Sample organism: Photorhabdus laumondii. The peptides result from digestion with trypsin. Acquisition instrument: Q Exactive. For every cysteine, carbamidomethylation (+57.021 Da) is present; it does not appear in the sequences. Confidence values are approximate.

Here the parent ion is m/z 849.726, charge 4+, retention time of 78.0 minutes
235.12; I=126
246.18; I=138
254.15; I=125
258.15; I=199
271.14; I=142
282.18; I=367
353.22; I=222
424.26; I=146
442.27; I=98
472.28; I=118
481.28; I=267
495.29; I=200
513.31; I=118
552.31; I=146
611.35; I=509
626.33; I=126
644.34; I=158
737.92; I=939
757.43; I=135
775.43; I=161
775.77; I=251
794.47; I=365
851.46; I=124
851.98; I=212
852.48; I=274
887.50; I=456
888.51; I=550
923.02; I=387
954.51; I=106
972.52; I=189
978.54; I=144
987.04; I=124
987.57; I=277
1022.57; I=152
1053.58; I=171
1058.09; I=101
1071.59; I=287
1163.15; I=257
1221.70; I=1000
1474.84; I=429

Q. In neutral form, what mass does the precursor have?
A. Neutral mass: 3394.875 Da; formula: (m/z − 1.00728) × 4.

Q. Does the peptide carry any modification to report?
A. Modifications to report: none.

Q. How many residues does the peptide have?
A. A total of 36 residues.

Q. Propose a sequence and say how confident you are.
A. SLGLAAMLSAGVPLAAQAADLPGVPHVITSGNAVVK
Reliability: 0.99
Lower-ranked matches: none close

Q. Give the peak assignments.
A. 1221.70 = y(12) | 737.92 = y(15)^2 | 611.35 = y(12)^2 | 887.50 = y(18)^2 | 1474.84 = y(15) | 923.02 = y(19)^2 | 282.18 = int(PLA) | 794.47 = y(16)^2 | 1071.59 = b(12) | 852.48 = y(17)^2 iso1 | 481.28 = int(PLAAQ) | 1163.15 = y(24)^2 | 775.77 = y(24)^3 | 353.22 = b(4)-H2O | 851.98 = y(17)^2 | 495.29 = b(6)-H2O | 258.15 = b(3) | 972.52 = b(11) | 1053.58 = b(12)-H2O | 775.43 = y(8) | 644.34 = b(7) | 1022.57 = y(21)^2 | 424.26 = b(5)-H2O | 552.31 = int(PLAAQA) | 978.54 = y(20)-NH3^2 | 271.14 = int(AAQ) | 246.18 = y(2) | 757.43 = b(8) | 235.12 = int(PH) | 626.33 = b(7)-H2O | 254.15 = int(GVP) | 987.04 = y(20)^2 | 513.31 = b(6) | 954.51 = b(11)-H2O | 1058.09 = y(22)^2 | 442.27 = b(5)

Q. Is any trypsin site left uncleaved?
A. No missed sites.

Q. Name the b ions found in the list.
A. b3, b5, b6, b7, b8, b11 and b12.

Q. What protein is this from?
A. Oxidative stress defense protein (GPY51_07590, A0A6L9JLV2), residues 5 to 40.